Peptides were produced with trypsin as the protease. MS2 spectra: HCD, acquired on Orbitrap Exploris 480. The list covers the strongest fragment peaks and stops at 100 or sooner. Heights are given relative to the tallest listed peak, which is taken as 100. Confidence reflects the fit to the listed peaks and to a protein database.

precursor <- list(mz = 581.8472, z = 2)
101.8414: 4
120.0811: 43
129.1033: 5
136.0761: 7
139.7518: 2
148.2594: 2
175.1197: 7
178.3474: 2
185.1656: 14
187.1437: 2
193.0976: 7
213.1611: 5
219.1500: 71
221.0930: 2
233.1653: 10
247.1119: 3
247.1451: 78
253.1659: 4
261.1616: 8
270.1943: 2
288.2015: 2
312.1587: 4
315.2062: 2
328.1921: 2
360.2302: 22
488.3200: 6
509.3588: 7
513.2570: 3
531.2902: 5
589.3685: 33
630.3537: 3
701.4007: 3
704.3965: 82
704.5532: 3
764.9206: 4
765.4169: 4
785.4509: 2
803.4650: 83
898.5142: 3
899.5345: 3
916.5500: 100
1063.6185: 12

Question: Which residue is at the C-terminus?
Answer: Arginine, i.e. R.

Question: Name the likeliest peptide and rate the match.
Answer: VFLVDTSILR
Confidence: confident, 99%

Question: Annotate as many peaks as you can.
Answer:
* 916.5500 = y8
* 803.4650 = y7
* 704.3965 = y6
* 247.1451 = b2
* 219.1500 = a2
* 120.0811 = F immonium
* 589.3685 = y5
* 360.2302 = b3
* 185.1656 = int LV-CO
* 1063.6185 = y9
* 233.1653 = int FL-CO
* 261.1616 = int FL
* 175.1197 = y1
* 488.3200 = y4
* 213.1611 = int LV
* 288.2015 = y2
* 270.1943 = y2-H2O
* 785.4509 = y7-H2O

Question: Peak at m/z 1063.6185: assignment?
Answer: Assignment for m/z 1063.6185: y9, i.e. the last 9 residues (FLVDTSILR), charge 1+.

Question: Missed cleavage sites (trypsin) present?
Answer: Missed cleavages: none.